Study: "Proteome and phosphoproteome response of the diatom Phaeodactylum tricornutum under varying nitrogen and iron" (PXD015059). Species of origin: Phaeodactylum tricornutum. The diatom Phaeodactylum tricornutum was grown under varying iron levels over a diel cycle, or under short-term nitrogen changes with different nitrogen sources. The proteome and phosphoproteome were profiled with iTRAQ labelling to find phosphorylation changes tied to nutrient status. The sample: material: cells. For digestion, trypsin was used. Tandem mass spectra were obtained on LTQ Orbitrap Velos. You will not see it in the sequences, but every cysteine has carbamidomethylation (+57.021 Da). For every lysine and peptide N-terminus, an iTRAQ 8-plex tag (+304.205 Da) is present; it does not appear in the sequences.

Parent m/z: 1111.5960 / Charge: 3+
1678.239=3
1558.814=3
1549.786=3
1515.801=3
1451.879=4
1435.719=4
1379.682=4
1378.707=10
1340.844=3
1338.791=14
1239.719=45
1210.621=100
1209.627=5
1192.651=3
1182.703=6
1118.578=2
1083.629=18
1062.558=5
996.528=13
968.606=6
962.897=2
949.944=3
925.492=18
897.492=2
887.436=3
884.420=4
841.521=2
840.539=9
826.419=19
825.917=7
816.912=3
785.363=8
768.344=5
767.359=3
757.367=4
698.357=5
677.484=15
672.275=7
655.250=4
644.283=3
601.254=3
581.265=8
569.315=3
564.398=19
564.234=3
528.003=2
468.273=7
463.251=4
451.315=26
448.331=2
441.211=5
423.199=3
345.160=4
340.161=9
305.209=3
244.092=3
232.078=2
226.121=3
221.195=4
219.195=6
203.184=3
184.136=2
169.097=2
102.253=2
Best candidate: YTEQVADVPAGNTCALVGVDQYLLK
Confidence in the match: confident
Formula: C134[13C]14H238N36[15N]2O46S; Monoisotopic mass: 3331.7584 Da; Error: +2.3 ppm; Intensity explained: 72%; Bonds covered: 20 of 24; From protein: Tr-type G domain-containing protein (PTTT1_LOCUS10886, A0A8J9X1A3); Taxon: Phaeodactylum tricornutum; Neutral mass: 3331.766 Da; Residues whose order the peaks leave open: D7-V8, P9-A10, T13-A15
Peak labels:
451.32 y1
564.40 y2
677.48 y3
840.54 y4
968.61 y5
1083.63 y6
1182.70 y7
1239.72 y8
1338.79 y9
1451.88 y10
468.27 b1
569.32 b2
698.36 b3
826.42 b4
925.49 b5
996.53 b6
1210.62 b8
1378.71 b10
1435.72 b11
1549.79 b12
897.49 a5
169.10 internal PA
244.09 internal DQ
340.16 internal PAGN
345.16 internal CAL
305.21 intact tag